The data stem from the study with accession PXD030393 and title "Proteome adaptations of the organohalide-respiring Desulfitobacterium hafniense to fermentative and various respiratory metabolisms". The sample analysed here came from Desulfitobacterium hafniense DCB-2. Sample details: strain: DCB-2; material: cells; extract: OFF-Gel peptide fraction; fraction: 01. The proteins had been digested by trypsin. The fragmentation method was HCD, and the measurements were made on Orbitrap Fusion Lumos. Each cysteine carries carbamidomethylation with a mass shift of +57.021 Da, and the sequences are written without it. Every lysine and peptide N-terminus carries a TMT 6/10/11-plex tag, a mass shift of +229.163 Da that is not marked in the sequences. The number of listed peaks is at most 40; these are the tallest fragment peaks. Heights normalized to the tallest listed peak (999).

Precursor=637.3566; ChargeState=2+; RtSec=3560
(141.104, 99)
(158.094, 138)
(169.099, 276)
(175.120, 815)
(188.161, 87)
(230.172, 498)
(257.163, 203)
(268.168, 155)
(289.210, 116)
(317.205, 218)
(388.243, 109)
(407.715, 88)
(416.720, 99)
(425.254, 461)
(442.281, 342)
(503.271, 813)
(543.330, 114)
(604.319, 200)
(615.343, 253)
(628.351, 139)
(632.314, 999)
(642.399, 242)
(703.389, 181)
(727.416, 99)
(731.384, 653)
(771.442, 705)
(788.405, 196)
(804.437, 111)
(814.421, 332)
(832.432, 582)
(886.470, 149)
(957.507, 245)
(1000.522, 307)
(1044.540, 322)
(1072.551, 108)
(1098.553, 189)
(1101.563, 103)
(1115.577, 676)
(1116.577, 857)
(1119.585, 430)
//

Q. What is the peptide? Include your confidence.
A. SADEVTPAVR
Confidence: 0.99
Lower-ranked matches: nothing close

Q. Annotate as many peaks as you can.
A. 141.104 = internal PA-CO | 158.094 = y1-NH3 | 169.099 = internal PA | 175.120 = y1 | 230.172 = whole tag | 257.163 = y2-NH3 | 268.168 = internal PAV | 289.210 = a1 | 317.205 = b1 | 388.243 = b2 | 425.254 = y4-NH3 | 442.281 = y4 | 503.271 = b3 | 543.330 = y5 | 604.319 = a4 | 628.351 = p-H2O^2+ | 632.314 = b4 | 642.399 = y6 | 703.389 = a5 | 731.384 = b5 | 771.442 = y7 | 804.437 = a6 | 814.421 = b6-H2O | 832.432 = b6 | 886.470 = y8 | 957.507 = y9 | 1000.522 = b8

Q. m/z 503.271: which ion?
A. The ion b3 accounts for m/z 503.271: the first 3 residues (SAD), charge 1+.

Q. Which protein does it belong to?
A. PEGA domain-containing protein (Dhaf_4294, B8FUM9), residues 260 to 269.